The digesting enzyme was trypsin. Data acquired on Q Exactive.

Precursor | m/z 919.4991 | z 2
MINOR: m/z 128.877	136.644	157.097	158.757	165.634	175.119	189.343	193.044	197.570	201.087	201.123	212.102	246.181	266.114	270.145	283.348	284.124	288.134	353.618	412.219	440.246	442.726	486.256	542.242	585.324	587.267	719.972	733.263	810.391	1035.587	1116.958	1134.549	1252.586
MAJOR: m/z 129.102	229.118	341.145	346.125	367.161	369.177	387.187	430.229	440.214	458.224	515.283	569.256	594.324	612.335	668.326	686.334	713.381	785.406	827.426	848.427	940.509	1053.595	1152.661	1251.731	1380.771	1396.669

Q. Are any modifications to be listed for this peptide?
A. The answer is no.

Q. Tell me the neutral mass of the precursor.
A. Take the m/z, subtract 1.00728, multiply what remains by 2, and you get 1836.984 Da.

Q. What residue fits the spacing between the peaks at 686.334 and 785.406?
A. Gap of 99.072 observed, consistent with residue mass 99.068 for valine (V).

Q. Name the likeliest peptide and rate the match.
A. EATGVEVVLINTPPGDVK
Reliability: almost certain, 99%
Competing matches: -

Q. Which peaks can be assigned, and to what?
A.
y2 +VK	246.181
y5 +PGD	515.283
y6 +P	612.335
y7 +T	713.381
y8 +N	827.426
y9 +I	940.509
y10 +L	1053.595
y11 +V	1152.661
y12 +V	1251.731
y13 +E	1380.771
b2 +EA	201.087
b5 +TGV	458.224
b6 +E	587.267
b7 +V	686.334
b8 +V	785.406
y1-H2O	129.102
y6-H2O	594.324
y8-NH3	810.391
y10-H2O	1035.587
b3-H2O	284.124
b4-H2O	341.145
b5-H2O	440.214
b6-H2O	569.256
b7-H2O	668.326
a5	430.229
int. GV	157.097
int. VE-CO	201.123
int. VE	229.118
int. PPGD	367.161
int. PGDV	369.177
int. TGVE	387.187

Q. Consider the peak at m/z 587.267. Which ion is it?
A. The identity of the m/z 587.267 peak is b6: the first 6 residues (EATGVE), charge 1+.